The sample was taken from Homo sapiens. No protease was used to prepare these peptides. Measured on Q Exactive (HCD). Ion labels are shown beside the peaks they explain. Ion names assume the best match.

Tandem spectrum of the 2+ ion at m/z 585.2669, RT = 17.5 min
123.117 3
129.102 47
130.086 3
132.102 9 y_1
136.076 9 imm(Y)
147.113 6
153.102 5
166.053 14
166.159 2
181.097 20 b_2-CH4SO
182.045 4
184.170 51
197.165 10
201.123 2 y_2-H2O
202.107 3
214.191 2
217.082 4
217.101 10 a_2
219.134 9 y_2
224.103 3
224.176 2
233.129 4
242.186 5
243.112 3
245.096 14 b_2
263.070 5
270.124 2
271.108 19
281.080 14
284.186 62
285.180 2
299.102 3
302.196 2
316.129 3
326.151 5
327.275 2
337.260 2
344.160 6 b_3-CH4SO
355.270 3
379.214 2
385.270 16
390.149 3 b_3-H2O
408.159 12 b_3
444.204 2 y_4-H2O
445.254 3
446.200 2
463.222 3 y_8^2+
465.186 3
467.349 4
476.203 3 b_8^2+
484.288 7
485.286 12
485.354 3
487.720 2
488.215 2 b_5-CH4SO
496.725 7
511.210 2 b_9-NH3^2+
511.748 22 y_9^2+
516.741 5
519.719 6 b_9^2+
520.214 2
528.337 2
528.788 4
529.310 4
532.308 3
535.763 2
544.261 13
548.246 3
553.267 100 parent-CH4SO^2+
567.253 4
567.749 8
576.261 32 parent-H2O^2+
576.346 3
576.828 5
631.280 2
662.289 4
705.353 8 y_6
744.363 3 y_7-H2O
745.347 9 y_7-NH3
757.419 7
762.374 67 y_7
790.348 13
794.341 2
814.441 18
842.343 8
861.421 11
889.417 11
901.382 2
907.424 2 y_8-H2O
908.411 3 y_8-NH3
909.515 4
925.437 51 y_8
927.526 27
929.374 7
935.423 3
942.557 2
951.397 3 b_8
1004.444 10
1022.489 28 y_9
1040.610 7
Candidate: M(ox)PYGSRENSL
Confidence: confident, 99%
Competing matches: nothing close
PTMs: oxidation on M1 | Precursor mass error: +0.8 ppm | Share of listed intensity explained: 44% | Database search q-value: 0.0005 | From protein: Dipeptidyl peptidase 9 (DPP9, Q86TI2) | Organism: Homo sapiens
Looks chimeric with: DRFENQVDM(ox), 2+, precursor 585.25. Ions: y_1 166.053, y_2 281.080, b_4 548.246, b_5 662.289, b_6 790.348, b_7 889.417, b_8 1004.444